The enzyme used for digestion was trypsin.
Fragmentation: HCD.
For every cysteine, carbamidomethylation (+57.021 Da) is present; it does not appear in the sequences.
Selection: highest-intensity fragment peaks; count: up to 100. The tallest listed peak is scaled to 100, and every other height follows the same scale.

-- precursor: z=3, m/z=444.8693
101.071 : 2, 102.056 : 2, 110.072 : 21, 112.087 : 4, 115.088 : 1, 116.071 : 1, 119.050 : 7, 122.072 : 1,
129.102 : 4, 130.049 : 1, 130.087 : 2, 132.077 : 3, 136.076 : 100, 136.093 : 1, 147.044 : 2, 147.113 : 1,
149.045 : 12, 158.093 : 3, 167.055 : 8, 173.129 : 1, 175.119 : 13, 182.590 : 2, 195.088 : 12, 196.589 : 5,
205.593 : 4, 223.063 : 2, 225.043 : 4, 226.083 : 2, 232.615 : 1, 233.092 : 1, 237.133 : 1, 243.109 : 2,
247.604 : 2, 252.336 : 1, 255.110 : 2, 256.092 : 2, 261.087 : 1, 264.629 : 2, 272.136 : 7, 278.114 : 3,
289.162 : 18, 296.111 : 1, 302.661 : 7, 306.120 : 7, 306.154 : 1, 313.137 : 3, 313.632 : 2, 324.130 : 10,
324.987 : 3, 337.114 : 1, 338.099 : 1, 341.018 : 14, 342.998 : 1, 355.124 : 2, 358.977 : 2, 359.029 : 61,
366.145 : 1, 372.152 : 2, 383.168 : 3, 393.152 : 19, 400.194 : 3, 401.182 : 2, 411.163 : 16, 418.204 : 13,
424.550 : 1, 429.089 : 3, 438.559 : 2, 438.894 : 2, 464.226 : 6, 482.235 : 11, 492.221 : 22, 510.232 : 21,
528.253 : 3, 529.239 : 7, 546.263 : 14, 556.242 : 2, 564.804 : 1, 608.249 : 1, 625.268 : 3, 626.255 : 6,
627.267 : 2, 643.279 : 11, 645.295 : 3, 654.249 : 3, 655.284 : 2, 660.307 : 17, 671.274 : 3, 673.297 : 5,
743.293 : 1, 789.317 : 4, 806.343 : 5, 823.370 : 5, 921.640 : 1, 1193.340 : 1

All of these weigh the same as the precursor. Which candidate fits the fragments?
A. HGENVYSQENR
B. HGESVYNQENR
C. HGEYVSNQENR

B, peptide HGESVYNQENR. b and y ions matched to peaks: 6 for A, 11 for B and 8 for C.

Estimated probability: 99%
Annotation: y1 at 175.12 | y2 at 289.16 | y3 at 418.20 | y4 at 546.26 | y5 at 660.31 | y6 at 823.37 | b2 at 195.09 | b3 at 324.13 | b4 at 411.16 | b5 at 510.23 | b6 at 673.30 | y1-NH3 at 158.09 | y2-NH3 at 272.14 | y3-H2O at 400.19 | y3-NH3 at 401.18 | y4-H2O at 528.25 | y4-NH3 at 529.24 | y4-H2O 2+ at 264.63 | y5-NH3 at 643.28 | y6-NH3 at 806.34 | b3-H2O at 306.12 | b4-H2O at 393.15 | b5-H2O at 492.22 | b6-H2O at 655.28 | a4 at 383.17 | a5 at 482.24 | internal NQ at 243.11 | internal YN at 278.11 | internal NQE at 372.15 | imm Q at 101.07 | imm E at 102.06 | imm H at 110.07 | imm R-NH3 at 112.09 | imm Y at 136.08